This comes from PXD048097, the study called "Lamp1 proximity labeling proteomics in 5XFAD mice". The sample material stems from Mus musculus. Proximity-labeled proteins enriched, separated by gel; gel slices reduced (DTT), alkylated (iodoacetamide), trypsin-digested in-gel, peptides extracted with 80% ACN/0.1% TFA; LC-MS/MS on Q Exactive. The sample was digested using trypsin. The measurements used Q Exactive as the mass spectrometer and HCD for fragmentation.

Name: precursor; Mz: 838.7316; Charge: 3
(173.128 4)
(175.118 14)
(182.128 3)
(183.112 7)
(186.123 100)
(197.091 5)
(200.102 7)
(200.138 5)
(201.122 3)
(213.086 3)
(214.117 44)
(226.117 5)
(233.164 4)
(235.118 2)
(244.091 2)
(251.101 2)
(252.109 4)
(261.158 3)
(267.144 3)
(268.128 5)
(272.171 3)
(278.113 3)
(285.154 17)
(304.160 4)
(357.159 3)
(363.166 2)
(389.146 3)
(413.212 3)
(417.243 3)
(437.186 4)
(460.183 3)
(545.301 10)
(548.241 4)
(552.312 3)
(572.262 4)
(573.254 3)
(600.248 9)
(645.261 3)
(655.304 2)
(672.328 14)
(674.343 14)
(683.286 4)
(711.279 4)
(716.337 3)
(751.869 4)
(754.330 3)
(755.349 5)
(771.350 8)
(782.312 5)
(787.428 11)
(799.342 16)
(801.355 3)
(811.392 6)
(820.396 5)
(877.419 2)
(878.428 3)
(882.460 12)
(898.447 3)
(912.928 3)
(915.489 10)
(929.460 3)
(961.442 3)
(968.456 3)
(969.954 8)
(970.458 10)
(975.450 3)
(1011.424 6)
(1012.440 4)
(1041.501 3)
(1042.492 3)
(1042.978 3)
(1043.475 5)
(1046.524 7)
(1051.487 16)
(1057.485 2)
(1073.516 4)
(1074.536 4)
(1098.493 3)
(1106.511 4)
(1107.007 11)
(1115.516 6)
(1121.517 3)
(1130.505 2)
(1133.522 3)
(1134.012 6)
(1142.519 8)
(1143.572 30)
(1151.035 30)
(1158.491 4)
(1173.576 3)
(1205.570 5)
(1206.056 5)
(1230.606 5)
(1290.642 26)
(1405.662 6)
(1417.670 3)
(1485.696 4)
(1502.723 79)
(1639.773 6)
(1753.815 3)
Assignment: NVAQYNANHPDFPMQIEQLER
Confidence: 99%
Also possible: none close
Modified residues: none
Calculated mass: 2513.1758 Da
Error: -1.1 ppm
Backbone bonds with an ion: 19 of 20
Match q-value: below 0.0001
Taxon: Mus musculus
Measured neutral mass: 2513.173 Da
Stretches of unproven order: N1-V2
Ions assigned:
175.118 y1
304.160 y2
417.243 y3
545.301 y4
674.343 y5
787.428 y6
915.489 y7
1046.524 y8
1143.572 y9
1290.642 y10
1405.662 y11
1502.723 y12
751.869 y12^2
1639.773 y13
820.396 y13^2
1753.815 y14
877.419 y14^2
912.928 y15^2
969.954 y16^2
1051.487 y17^2
1115.516 y18^2
1151.035 y19^2
214.117 b2
285.154 b3
413.212 b4
1485.696 y12-17
811.392 y13-18^2
961.442 y16-17^2
1042.978 y17-17^2
1106.511 y18-18^2
1107.007 y18-17^2
1142.519 y19-17^2
197.091 b2-17
267.144 b3-18
268.128 b3-17
186.123 a2
200.102 int. AQ
213.086 int. PD
235.118 int. HP
252.109 int. NH
278.113 int. YN
357.159 int. PMQ
363.166 int. AQY
437.186 int. NANH
970.458 y16^2 isotope
1043.475 y17-17^2 isotope